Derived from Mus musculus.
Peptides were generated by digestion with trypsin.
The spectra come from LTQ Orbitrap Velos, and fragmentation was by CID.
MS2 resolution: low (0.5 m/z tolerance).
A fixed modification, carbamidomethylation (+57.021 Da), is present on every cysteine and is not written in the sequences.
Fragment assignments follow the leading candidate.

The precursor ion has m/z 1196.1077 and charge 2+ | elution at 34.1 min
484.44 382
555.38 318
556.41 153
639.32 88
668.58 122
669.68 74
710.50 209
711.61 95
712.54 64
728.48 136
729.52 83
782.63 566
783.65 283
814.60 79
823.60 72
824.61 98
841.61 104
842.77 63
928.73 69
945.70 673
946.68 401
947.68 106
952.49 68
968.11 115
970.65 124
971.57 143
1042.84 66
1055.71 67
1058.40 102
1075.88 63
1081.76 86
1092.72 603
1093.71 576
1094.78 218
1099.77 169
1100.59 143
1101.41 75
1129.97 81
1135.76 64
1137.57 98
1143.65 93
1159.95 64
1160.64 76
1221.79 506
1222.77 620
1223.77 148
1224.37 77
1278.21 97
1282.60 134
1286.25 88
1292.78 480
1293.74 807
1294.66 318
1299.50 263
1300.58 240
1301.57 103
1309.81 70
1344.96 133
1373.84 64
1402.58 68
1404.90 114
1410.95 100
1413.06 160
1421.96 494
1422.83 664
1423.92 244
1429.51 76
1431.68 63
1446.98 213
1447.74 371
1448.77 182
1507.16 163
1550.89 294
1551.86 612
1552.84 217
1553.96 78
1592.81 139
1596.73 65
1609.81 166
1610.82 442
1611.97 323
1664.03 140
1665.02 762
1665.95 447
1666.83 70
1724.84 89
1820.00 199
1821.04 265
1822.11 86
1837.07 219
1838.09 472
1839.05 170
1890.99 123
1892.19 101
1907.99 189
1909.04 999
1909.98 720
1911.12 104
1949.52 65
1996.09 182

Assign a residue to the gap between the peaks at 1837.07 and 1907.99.
The two peaks differ by 70.92; this matches alanine (A), residue mass 71.04.

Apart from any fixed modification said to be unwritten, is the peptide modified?
Yes, specifically a heavy SILAC label on R21.

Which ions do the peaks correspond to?
484.44 y4
555.38 y5
668.58 y6
782.63 y7
945.70 y8
1092.72 y9
1221.79 y10
1292.78 y11
1421.96 y12
1550.89 y13
1664.03 y14
1820.00 y16
728.48 b7
841.61 b8
970.65 b9
1099.77 b10
1609.81 b14
1837.07 b16
1907.99 b17
928.73 y8-NH3
710.50 b7-H2O
823.60 b8-H2O
952.49 b9-H2O
1890.99 b17-NH3
556.41 y5 13C
729.52 b7 13C
783.65 y7 13C
842.77 b8 13C
946.68 y8 13C
1100.59 b10 13C
1821.04 y16 13C
1892.19 b17-NH3 13C

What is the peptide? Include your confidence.
ELAEEGVLEEAEFYNIASLVR(+10)
Estimated confidence: near certain, 99%
Close rivals: n/a

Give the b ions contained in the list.
b7, b8, b9, b10, b14, b16 and b17.

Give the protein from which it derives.
Potassium channel tetramerisation domain containing 2 (Kctd2, A2A9V9), residues 145 to 165.

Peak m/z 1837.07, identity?
That's b16 at m/z 1837.07, in other words the first 16 residues (ELAEEGVLEEAEFYNI), charge 1+.